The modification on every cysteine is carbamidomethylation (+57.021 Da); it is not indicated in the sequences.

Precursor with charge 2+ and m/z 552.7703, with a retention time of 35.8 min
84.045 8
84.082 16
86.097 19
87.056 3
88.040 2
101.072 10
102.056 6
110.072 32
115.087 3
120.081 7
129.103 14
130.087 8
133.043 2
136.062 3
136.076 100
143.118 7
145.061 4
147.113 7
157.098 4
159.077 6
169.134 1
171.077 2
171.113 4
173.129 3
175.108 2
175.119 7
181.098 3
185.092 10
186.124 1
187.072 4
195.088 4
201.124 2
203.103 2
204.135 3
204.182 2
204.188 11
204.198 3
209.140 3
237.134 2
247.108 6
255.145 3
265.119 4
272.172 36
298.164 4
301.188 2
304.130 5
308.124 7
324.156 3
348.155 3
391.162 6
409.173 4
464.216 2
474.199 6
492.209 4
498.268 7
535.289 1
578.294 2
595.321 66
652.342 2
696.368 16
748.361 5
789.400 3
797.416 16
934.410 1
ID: SGYTTPPEPR
Confidence in the match: very high, 99%
Share of listed intensity explained: 60%; Backbone bonds with an ion: 7 of 9; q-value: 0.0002; Neutral mass: 1103.526 Da; Order taken from the database: S1-G2, P7-E8
Matched peaks:
84.045,imm. E-H2O
102.056,imm. E
136.076,imm. Y
145.061,b2
175.108,internal TT-CO
175.119,y1
185.092,internal TT-H2O
203.103,internal TT
247.108,internal YT-H2O
255.145,y2-NH3
265.119,internal YT
272.172,y2
298.164,y5++
308.124,b3
324.156,internal PPE
391.162,b4-H2O
409.173,b4
492.209,b5-H2O
498.268,y4
578.294,y5-NH3
595.321,y5
696.368,y6
797.416,y7

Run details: Protease: trypsin. Instrument: Q Exactive.